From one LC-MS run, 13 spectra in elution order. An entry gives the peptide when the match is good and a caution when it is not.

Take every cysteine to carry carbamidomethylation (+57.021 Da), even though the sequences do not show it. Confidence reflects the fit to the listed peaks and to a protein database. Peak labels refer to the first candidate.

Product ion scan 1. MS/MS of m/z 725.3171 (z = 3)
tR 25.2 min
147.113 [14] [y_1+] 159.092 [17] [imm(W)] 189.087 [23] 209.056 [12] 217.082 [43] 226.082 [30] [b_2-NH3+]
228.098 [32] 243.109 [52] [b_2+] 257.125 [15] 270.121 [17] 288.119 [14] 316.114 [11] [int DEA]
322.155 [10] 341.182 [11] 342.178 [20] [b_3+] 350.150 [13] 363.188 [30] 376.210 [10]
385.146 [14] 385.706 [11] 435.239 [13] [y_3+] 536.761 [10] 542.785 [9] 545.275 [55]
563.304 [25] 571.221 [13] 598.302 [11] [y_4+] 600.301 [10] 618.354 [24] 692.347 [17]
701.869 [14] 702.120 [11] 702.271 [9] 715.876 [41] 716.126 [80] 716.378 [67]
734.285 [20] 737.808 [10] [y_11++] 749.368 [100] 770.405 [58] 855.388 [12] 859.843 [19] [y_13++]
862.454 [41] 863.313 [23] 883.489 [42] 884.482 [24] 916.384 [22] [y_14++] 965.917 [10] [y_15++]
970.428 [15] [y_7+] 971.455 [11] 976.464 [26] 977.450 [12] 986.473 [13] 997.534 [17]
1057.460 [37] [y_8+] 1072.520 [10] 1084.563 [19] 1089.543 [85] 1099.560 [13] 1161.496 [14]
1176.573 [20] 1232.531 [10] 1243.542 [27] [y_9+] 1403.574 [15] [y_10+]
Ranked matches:
- NQVLDEACWSDQEYCKK isolated at M+1 - very high

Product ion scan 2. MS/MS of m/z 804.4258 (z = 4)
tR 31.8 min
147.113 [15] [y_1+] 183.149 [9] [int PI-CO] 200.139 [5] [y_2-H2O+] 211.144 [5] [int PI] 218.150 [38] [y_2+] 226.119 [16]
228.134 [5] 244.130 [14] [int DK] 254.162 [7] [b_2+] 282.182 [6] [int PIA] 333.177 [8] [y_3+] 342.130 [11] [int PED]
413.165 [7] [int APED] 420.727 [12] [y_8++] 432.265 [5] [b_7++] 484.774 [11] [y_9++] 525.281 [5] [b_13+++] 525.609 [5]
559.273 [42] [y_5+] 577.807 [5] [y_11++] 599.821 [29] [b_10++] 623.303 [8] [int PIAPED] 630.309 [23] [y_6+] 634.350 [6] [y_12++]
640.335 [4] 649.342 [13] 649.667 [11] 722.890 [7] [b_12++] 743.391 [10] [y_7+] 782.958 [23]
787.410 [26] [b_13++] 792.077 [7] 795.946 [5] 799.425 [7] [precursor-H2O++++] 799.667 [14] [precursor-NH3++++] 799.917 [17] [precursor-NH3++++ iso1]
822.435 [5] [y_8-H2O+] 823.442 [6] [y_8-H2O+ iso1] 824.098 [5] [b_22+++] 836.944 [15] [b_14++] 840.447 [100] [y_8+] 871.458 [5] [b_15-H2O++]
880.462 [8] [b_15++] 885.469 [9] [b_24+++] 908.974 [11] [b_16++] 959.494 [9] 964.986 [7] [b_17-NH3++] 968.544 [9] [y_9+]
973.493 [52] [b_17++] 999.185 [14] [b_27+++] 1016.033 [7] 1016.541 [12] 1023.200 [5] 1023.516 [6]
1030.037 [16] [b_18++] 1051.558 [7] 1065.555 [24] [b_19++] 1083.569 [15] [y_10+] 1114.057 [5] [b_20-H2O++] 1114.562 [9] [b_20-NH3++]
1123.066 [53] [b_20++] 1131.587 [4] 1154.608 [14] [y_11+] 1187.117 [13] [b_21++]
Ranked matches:
- RPREPVKYGDVFEVSGELADKPIAPEDAK isolated at M+2 - very high

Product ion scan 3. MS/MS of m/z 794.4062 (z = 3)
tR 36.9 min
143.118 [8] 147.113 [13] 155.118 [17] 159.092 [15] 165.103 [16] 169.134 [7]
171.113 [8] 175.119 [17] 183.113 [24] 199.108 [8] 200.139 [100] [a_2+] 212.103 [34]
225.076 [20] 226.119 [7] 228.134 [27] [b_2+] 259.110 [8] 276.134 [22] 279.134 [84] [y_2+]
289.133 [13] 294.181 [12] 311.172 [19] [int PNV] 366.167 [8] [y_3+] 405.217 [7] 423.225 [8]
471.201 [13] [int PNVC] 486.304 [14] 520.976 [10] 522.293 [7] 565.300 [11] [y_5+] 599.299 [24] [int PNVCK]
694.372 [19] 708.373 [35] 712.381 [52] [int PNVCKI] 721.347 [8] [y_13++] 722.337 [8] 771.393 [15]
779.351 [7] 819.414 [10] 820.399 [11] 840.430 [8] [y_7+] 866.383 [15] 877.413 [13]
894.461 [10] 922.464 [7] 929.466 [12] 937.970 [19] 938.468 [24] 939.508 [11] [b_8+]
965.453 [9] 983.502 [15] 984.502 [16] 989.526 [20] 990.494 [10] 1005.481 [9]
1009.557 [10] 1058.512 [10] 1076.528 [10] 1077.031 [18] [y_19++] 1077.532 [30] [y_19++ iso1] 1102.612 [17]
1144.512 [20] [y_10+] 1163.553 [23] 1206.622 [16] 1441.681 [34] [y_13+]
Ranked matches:
- NLPNVCKIPTVGSCQFKASPY isolated at M+1 - high

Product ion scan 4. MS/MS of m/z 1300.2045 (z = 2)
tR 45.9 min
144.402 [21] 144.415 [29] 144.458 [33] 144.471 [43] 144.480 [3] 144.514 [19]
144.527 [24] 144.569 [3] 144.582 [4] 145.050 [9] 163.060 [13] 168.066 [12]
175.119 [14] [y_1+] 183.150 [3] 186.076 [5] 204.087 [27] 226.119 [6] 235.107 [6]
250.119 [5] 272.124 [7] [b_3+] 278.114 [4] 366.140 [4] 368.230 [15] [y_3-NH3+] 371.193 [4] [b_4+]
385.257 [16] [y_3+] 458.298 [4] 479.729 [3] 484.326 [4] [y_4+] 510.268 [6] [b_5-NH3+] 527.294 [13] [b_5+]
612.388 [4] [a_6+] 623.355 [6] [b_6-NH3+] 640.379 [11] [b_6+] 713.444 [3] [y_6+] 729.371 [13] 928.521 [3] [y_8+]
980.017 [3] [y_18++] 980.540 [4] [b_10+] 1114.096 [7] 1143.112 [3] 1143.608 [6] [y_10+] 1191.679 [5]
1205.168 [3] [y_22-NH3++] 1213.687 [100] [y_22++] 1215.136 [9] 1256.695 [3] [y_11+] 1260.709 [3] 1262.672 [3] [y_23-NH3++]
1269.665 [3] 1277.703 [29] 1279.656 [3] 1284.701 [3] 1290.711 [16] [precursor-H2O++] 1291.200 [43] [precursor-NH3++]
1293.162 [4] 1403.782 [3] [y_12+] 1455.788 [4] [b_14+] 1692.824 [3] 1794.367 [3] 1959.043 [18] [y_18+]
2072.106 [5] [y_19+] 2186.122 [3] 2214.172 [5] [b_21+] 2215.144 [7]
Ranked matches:
- GDVVRIPSGVTNFITNTNQTVPLR isolated at M+1 - very high

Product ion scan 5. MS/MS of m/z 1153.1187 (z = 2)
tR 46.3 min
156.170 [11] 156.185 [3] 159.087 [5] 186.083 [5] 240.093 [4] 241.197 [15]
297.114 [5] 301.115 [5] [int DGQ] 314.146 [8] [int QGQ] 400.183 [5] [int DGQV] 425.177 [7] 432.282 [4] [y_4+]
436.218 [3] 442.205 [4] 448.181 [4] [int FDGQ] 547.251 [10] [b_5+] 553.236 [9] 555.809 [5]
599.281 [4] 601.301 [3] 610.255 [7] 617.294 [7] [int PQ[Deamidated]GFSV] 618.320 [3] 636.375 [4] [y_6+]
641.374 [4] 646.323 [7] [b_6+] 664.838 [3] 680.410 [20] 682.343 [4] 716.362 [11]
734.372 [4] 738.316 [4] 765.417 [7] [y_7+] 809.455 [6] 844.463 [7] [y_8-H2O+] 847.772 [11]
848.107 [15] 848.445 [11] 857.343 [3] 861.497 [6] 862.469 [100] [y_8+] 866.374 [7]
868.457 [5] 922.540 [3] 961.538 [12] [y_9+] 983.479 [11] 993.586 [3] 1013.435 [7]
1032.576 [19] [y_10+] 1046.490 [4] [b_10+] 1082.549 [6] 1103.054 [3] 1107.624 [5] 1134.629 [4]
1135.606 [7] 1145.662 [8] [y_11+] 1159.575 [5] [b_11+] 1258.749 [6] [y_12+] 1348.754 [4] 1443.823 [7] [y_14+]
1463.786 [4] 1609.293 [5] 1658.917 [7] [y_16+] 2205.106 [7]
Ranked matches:
- VFDGQVSQGQLIAVPQ[Deamidated]GFSVVK isolated at M+1 - high

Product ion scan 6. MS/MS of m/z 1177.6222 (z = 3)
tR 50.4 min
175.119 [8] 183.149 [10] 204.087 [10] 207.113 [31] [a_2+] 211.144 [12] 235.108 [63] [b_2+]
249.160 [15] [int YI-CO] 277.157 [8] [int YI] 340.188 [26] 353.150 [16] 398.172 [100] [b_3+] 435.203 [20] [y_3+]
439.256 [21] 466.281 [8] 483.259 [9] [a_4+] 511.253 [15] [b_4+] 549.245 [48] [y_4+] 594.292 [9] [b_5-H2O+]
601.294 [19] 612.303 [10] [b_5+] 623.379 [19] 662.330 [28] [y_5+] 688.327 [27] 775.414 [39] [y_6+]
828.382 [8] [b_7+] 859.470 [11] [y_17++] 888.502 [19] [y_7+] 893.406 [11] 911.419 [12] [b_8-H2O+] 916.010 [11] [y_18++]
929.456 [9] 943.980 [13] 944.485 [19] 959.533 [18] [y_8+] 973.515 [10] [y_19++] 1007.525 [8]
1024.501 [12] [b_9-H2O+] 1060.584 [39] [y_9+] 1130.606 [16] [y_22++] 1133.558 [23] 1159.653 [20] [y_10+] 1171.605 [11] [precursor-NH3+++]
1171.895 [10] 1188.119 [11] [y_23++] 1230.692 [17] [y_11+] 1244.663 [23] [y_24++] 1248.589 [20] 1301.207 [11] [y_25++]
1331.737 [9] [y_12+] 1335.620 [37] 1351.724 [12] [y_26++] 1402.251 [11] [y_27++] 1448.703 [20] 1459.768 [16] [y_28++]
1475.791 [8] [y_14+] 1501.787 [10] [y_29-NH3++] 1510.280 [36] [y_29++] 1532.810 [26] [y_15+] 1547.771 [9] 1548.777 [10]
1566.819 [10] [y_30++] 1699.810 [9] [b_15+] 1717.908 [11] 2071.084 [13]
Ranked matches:
- AYYITDTTILDKADDLGKGGSTAVTAILINCQK isolated at M+1 - very high

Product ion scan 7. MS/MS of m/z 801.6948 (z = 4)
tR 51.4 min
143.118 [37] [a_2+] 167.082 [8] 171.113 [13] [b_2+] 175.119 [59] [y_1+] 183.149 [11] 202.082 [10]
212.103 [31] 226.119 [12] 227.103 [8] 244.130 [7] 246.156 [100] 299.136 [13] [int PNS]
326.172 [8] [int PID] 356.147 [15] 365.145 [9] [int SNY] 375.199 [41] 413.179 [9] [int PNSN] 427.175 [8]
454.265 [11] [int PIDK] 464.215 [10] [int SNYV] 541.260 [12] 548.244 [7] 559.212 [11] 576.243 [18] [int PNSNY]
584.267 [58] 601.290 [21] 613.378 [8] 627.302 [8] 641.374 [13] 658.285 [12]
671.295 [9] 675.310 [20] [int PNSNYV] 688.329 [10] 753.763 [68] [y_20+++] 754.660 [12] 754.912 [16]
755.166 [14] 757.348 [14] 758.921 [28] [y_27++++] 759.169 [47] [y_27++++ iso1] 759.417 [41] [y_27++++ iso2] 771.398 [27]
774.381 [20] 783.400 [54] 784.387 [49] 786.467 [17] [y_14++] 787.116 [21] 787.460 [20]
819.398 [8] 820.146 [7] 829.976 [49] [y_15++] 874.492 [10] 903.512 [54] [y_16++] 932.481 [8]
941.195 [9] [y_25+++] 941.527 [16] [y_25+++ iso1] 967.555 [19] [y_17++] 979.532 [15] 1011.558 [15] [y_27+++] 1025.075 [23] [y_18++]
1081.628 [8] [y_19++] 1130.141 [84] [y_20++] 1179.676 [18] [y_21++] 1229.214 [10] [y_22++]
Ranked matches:
- AVPNSNYVVPIDKFSSSSSITRPLIEILR isolated at M+1 - low
- AVPNSN[Deamidated]YVVPIDKFSSSSSITRPLIEILR - very low
- AVPN[Deamidated]SNYVVPIDKFSSSSSITRPLIEILR - very low
A deamidated peptide is hard to tell from a heavier isotope of the unmodified one.

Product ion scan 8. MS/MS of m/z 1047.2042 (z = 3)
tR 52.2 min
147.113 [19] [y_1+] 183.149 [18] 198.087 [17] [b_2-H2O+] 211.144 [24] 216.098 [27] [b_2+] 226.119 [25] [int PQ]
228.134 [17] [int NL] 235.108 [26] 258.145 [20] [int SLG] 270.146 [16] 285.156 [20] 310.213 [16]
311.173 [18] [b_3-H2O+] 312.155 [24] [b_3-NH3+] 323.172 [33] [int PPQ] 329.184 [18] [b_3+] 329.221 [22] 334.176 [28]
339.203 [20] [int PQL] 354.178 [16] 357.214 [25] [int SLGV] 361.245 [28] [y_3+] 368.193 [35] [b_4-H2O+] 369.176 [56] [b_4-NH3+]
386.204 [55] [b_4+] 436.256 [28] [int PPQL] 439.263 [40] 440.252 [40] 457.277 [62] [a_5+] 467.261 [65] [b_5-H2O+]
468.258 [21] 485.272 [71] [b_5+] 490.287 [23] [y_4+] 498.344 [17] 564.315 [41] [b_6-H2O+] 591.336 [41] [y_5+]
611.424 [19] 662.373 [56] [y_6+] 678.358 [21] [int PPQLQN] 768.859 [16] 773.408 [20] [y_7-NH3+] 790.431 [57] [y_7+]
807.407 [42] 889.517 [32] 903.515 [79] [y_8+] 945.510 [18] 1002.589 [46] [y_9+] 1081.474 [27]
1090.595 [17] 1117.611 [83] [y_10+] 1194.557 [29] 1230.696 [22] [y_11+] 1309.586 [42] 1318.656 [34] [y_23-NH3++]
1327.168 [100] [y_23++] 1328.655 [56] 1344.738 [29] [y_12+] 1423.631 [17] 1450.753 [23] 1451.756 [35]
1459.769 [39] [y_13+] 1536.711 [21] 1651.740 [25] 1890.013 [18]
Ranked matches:
- QSLGVPPQLQNECNLDNLDVLQATETIK isolated at M+2 - high

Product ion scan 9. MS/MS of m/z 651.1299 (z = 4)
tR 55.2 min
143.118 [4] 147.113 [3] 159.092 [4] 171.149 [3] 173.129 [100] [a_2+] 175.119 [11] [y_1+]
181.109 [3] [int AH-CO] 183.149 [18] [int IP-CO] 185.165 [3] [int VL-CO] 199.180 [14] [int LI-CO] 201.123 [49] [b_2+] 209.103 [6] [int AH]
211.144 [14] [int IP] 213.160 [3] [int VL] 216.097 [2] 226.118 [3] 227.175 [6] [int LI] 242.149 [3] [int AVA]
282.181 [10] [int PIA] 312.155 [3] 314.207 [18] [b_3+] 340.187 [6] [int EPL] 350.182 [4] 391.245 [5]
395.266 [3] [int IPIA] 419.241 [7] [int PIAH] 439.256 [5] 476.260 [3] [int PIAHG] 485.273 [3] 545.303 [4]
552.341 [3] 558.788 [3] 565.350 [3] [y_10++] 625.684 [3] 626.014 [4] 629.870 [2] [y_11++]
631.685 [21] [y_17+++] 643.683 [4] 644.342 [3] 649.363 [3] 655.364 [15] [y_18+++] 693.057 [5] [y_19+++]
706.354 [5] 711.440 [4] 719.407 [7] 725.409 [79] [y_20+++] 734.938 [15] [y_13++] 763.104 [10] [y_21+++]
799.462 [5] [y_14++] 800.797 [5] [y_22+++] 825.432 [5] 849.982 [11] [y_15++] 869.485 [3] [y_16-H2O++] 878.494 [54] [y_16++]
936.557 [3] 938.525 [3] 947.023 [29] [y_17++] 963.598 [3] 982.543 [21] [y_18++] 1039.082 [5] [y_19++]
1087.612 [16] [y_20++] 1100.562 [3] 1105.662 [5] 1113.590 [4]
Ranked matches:
- TVLIPIAHGTEPLEAVAMITVLRR isolated at M+1 - very high

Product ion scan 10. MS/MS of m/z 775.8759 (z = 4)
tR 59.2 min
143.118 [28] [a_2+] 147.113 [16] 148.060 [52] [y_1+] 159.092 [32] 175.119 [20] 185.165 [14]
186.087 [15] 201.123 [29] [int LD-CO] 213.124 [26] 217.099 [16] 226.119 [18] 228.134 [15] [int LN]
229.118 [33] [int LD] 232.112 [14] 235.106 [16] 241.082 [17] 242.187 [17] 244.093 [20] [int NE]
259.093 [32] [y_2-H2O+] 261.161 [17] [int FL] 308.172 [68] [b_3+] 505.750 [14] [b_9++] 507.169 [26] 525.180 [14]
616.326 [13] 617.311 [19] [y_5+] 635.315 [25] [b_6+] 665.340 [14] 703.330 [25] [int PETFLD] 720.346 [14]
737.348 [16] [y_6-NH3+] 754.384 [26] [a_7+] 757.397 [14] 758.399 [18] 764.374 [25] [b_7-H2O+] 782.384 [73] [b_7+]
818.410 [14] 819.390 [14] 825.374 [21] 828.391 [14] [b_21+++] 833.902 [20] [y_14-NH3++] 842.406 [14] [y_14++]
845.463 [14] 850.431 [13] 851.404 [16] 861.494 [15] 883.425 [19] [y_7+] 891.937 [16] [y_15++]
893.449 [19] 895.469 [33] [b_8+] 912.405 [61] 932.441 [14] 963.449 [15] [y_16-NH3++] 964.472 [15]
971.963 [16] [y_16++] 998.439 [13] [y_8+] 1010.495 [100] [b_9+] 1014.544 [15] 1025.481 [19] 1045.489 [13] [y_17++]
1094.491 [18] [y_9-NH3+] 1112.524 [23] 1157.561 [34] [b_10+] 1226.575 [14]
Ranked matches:
- VAHPETFLDFCVEVSKEIDEHLLNEE isolated at M+1 - very high

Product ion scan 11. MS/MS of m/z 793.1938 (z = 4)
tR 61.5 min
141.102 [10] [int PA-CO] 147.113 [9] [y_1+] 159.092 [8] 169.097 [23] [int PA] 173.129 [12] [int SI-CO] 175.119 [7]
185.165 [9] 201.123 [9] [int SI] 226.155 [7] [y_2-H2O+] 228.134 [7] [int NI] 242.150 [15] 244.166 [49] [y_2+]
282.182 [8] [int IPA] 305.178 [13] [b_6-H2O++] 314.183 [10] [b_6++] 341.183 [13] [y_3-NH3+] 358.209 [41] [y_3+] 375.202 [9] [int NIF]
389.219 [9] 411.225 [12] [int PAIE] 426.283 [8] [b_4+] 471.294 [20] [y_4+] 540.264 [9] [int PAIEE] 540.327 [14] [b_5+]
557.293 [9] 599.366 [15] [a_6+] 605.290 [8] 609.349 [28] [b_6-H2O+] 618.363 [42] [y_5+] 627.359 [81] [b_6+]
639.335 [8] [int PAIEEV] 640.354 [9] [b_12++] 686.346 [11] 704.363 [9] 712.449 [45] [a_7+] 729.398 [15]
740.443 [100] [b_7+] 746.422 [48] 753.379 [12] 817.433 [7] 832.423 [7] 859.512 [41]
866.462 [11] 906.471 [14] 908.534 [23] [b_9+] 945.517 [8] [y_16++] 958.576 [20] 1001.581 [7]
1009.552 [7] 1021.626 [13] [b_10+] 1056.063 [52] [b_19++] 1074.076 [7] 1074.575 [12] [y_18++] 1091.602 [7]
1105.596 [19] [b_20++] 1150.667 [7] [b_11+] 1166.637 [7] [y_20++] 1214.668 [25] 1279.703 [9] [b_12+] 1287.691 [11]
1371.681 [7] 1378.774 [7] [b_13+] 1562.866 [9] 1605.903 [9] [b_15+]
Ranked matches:
- RIGVNSIPAIEEVNIFKDDVVIQ[Deamidated]FINPK isolated at M+1 - high

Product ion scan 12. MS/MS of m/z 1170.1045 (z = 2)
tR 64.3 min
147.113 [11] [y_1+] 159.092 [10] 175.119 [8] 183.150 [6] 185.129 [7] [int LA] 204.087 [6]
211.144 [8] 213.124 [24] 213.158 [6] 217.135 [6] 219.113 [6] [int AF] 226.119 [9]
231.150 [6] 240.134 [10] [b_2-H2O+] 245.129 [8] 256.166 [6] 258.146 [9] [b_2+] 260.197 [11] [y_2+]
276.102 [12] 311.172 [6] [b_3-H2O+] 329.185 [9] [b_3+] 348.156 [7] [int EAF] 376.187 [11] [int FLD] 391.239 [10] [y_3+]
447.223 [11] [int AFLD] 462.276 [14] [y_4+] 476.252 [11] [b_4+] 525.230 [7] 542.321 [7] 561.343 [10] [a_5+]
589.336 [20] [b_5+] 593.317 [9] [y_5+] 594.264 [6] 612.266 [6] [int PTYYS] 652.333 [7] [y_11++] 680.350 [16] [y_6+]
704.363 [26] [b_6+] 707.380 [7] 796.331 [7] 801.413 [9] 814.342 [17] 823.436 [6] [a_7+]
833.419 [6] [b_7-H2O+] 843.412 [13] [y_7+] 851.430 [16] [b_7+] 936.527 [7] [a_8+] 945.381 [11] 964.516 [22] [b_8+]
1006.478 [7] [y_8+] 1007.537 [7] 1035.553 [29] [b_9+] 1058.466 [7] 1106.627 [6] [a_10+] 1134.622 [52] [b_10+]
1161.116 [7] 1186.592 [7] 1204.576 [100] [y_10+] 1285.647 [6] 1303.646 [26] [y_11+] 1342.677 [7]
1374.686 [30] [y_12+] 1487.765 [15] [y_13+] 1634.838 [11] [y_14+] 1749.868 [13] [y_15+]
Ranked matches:
- KEAFLDFLAVPTYYSMAMLK isolated at M+1 - very high

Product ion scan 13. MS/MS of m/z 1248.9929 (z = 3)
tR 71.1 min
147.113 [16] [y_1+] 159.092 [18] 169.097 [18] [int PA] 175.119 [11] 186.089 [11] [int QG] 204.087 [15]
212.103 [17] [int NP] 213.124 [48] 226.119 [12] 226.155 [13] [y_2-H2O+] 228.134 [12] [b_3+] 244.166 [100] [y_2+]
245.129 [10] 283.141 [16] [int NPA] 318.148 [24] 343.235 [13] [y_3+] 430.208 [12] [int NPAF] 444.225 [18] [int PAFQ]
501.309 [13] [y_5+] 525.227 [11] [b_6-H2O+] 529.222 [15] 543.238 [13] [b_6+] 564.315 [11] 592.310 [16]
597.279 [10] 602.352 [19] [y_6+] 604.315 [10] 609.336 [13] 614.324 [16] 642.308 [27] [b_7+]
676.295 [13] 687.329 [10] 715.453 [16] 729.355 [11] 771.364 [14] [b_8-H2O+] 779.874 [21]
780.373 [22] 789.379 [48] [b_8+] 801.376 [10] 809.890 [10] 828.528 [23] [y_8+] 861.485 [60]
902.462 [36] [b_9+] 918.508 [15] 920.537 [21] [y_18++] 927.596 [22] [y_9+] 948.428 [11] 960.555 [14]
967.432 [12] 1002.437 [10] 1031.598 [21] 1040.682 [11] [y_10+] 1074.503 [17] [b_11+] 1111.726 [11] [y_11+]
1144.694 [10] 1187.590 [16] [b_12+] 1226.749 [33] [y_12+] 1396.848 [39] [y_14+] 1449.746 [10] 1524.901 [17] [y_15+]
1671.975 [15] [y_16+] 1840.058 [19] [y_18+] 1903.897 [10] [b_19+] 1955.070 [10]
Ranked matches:
- IGGEADVFIGDITDADSINPAFQGIDALVILTSAVPK isolated at M+2 - high

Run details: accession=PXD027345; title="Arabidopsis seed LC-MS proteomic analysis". The sample analysed here came from Arabidopsis thaliana. Conditions of this sample: strain: Columbia-0; material: germinating seeds; genotype: wild type; extract: total protein, chloroform/methanol precipitation, tryptic digest. Protein digestion was performed with trypsin. Data were collected with HCD fragmentation on Q Exactive HF.